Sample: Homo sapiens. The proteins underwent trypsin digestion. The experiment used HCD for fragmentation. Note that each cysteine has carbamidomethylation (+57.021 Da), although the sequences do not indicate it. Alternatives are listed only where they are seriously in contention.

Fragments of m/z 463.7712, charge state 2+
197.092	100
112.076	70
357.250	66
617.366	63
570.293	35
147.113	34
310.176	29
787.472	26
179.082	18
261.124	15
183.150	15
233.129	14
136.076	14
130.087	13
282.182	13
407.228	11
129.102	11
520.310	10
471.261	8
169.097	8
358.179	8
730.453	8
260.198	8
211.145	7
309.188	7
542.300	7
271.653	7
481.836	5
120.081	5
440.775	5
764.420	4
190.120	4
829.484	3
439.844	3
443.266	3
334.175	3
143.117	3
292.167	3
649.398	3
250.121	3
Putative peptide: [Acetyl]-PGIPYPIK 0.99
Calculated mass: 925.5273 Da; Intensity explained: 92%; Order taken from the database: none
Matched peaks:
112.076 → a1
129.102 → y1-18
130.087 → y1-17
136.076 → imm Y
147.113 → y1
169.097 → a2
179.082 → b2-18
183.150 → IP-28 internal
197.092 → b2
211.145 → IP internal
233.129 → PY-28 internal
260.198 → y2
261.124 → PY internal
282.182 → a3
292.167 → b3-18
309.188 → y5^2+
310.176 → b3
357.250 → y3
358.179 → PYP internal
407.228 → b4
471.261 → IPYP internal
520.310 → y4
542.300 → a5
570.293 → b5
617.366 → y5
730.453 → y6
787.472 → y7